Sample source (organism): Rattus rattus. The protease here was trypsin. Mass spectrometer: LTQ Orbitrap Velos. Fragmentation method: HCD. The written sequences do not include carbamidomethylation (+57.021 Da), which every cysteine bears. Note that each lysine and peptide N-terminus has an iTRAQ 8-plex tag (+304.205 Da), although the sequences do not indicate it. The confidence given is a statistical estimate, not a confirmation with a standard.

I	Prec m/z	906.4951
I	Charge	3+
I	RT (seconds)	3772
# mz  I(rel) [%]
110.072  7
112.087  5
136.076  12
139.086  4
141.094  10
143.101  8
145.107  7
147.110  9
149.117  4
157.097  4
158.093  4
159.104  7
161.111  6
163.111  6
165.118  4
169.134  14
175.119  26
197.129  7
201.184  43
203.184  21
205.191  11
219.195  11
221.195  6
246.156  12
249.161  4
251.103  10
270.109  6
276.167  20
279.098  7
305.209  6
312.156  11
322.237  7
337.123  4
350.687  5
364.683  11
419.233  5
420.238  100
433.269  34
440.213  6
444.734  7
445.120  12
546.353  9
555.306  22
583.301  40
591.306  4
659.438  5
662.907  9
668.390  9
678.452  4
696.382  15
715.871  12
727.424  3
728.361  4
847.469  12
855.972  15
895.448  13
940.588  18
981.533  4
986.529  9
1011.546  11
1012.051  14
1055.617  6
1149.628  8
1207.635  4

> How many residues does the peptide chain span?
17 amino acid residues.

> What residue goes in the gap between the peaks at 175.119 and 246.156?
The match is alanine (A): gap 71.037, residue mass 71.037.

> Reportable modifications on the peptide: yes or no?
The answer is no.

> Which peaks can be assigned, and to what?
- y1, 175.119
- y2, 246.156
- y3, 678.452
- y5, 940.588
- y6, 1055.617
- y8^2+, 662.907
- y9^2+, 727.424
- y11^2+, 855.972
- y14^2+, 1011.546
- y16^2+, 1149.628
- b1, 420.238
- b2, 583.301
- b3, 696.382
- y1-NH3, 158.093
- y11-NH3^2+, 847.469
- a2, 555.306
- a3, 668.390
- int PV-CO, 169.134
- int PV, 197.129
- int DY-CO, 251.103
- int DY, 279.098
- int PVD, 312.156
- int PVDQ, 440.213
- R-NH3 immonium, 112.087
- Y immonium, 136.076
- tag ion, 305.209
- y14^2+ isotope, 1012.051

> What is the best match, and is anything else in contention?
DYIPVDQEELRDYVKAR
Probability: 0.99
Could also be: none

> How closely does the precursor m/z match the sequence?
Error in ppm: -0.4 (calculated m/z 906.4955).

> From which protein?
Cytoplasmic dynein 1 heavy chain 1 (Dync1h1, P38650, Rattus norvegicus), residues 2878 to 2894 (not unique: other genes encoding it, 1).